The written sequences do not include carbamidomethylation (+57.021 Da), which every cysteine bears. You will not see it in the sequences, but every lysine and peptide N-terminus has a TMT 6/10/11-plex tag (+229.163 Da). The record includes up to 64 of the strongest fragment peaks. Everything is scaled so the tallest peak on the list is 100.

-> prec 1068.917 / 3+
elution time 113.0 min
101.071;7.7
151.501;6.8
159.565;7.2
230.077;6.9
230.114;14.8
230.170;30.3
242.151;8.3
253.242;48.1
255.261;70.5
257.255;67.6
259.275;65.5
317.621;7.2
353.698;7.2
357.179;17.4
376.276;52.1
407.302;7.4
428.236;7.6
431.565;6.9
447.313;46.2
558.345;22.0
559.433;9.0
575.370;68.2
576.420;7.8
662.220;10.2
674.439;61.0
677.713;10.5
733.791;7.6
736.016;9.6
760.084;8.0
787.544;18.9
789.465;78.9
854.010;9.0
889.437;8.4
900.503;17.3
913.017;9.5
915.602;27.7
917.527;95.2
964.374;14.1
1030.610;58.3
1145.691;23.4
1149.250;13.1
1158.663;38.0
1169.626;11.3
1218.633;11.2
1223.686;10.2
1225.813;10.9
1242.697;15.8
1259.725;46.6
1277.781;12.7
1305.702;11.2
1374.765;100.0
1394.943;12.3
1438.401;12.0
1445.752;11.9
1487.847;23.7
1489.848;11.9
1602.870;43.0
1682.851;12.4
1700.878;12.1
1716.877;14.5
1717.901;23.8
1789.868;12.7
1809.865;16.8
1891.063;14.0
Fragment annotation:
| m/z | ion |
|---|---|
| 101.071 | Imm-Q |
| 230.077 | int ND |
| 230.114 | int QT |
| 230.170 | cleaved tag |
| 242.151 | int IQ |
| 357.179 | int LQD |
| 376.276 | y1 |
| 447.313 | y2 |
| 558.345 | y3-NH3 |
| 559.433 | a1 |
| 575.370 | y3 |
| 674.439 | y4 |
| 787.544 | b3 |
| 789.465 | y5 |
| 900.503 | y6-NH3 |
| 915.602 | b4 |
| 917.527 | y6 |
| 1030.610 | y7 |
| 1145.691 | b6 |
| 1158.663 | y8 |
| 1242.697 | b7-NH3 |
| 1259.725 | b7 |
| 1374.765 | b8 |
| 1487.847 | b9 |
| 1602.870 | b10 |
| 1700.878 | y13-NH3 |
| 1717.901 | y13 |
Best candidate: KSIQTENDLDNTQTQLQDVQAK - 0.99
Chemical formula: C127[13C]12H233N34[15N]3O48 | Calculated monoisotopic mass: 3203.7242 Da | Matched intensity: 62% | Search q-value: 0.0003 | Observed mass: 3203.729 Da | Order not fixed by the main ion series: K1-I3, T5-E6, N11-T14

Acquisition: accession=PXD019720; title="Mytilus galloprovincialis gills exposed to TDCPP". organism=Mytilus galloprovincialis. The sample: run type: fraction series; material: gills; mixed conditions: control, solvent control (acetone) and TDCPP 10 µg/L at 7 and 28 days; extract: high pH reversed-phase peptide fraction; fraction: fraction 4. Protein cleavage by trypsin. For these measurements the instrument was LTQ Orbitrap Elite.